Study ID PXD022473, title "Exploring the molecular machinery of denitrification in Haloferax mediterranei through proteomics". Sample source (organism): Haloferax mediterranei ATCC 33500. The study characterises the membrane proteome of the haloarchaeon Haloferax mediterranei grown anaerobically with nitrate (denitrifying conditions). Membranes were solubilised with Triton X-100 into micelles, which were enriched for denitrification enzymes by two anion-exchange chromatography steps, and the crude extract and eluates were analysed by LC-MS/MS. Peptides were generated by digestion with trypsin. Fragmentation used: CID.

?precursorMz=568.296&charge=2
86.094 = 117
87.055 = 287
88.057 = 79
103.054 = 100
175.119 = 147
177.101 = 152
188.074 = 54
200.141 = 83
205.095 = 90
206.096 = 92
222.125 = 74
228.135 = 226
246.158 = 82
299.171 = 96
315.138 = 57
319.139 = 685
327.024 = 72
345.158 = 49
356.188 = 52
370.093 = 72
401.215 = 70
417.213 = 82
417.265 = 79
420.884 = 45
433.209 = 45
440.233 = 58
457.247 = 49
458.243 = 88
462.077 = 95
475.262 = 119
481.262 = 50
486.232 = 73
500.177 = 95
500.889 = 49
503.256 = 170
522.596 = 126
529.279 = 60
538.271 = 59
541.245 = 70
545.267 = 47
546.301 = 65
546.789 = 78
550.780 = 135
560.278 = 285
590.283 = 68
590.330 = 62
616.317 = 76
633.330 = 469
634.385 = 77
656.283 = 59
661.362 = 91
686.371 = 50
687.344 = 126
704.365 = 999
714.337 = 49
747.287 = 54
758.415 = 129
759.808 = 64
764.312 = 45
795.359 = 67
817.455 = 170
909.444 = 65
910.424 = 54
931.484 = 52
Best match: GFNLASEK(carb)AR
Assignment confidence: probable
Chemical formula: C48H78N16O16
Calculated monoisotopic mass: 1134.5782 Da
Cleavages seen: 7 of 9
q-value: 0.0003
Neutral mass: 1134.577 Da
Order not shown by the fragments: G1-F2, E7-K8
Fragment assignments: [(175.119, "y1"), (246.158, "y2"), (546.301, "y4"), (633.330, "y5"), (704.365, "y6"), (817.455, "y7"), (931.484, "y8"), (205.095, "b2"), (319.139, "b3"), (503.256, "b5"), (590.283, "b6"), (529.279, "y4-NH3"), (616.317, "y5-NH3"), (686.371, "y6-H2O"), (687.344, "y6-NH3"), (457.247, "y8-H2O++"), (486.232, "b5-NH3"), (177.101, "a2"), (475.262, "a5"), (200.141, "internal-NL-CO"), (228.135, "internal-NL"), (299.171, "internal-NLA"), (86.094, "imm. L/I"), (87.055, "imm. N")]